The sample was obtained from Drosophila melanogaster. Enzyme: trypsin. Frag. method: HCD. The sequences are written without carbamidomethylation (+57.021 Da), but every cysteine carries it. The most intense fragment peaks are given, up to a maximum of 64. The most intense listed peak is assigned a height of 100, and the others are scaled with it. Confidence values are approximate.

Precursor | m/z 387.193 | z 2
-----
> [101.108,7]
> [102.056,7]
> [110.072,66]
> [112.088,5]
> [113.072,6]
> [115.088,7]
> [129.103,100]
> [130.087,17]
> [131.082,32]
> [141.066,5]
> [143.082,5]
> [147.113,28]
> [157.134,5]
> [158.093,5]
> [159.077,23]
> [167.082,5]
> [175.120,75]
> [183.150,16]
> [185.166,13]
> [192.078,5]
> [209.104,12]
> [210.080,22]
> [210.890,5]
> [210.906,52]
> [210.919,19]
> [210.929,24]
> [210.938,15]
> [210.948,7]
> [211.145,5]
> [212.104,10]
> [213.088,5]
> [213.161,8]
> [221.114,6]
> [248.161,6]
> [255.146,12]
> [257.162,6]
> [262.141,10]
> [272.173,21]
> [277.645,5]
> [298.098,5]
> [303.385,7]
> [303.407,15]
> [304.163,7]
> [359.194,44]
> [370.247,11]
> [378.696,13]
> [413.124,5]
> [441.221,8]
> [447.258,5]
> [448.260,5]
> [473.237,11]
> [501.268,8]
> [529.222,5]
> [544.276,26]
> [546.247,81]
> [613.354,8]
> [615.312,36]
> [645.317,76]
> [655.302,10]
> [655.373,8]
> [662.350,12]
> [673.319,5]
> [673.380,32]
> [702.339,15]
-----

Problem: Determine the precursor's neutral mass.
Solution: 772.371 Da, where the mass equals 2 times (m/z − 1.00728).

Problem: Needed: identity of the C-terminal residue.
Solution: The residue is lysine (K).

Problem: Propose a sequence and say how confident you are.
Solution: ASAANPDK, probability 99%

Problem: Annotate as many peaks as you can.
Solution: [(147.113, "y1"), (262.141, "y2"), (359.194, "y3"), (473.237, "y4"), (544.276, "y5"), (615.312, "y6"), (702.339, "y7"), (159.077, "b2"), (129.103, "y1-H2O"), (130.087, "y1-NH3"), (141.066, "b2-H2O"), (212.104, "b3-H2O"), (131.082, "a2"), (101.108, "Imm-K")]

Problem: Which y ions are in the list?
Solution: y1, y2, y3, y4, y5, y6 and y7.

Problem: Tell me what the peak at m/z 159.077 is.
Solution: Identity of m/z 159.077: b2 - the first 2 residues (AS), charge 1+.

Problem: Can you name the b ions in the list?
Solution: b2.

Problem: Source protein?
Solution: Succinate dehydrogenase [ubiquinone] flavoprotein subunit, mitochondrial (SdhA, Q94523), residues 40 to 47.